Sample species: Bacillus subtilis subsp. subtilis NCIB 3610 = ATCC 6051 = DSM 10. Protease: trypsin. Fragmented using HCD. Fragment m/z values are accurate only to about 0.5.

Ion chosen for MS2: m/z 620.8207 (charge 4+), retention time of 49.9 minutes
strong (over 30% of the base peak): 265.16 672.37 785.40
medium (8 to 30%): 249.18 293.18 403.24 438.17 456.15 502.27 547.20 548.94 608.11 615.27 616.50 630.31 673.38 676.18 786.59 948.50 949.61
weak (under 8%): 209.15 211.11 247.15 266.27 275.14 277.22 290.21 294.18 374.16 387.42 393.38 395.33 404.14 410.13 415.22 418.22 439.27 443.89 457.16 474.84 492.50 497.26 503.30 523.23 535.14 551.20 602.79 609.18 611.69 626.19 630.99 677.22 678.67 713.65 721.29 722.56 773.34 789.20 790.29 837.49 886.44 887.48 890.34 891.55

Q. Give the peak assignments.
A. [(209.15, "b(2)"), (290.21, "y(2)"), (418.22, "y(3)"), (523.23, "b(5)"), (547.20, "y(4)"), (548.94, "b(10)^2"), (630.31, "b(11)^2"), (676.18, "y(5)"), (677.22, "y(5)+i"), (722.56, "b(13)^2"), (773.34, "b(7)"), (886.44, "b(8)"), (887.48, "b(8)+i"), (890.34, "y(7)")]

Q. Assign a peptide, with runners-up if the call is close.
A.
- AHSQVLHLPLYPSFTLEEQDR	99%

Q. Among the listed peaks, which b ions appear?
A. b2, b5, b7, b8, b10, b11 and b13.

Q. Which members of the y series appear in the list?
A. y2, y3, y4, y5 and y7.

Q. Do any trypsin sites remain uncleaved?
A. None present.

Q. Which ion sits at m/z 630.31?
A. m/z: 630.31 | Ion: b(11)^2 | Description: the first 11 residues (AHSQVLHLPLY), charge 2+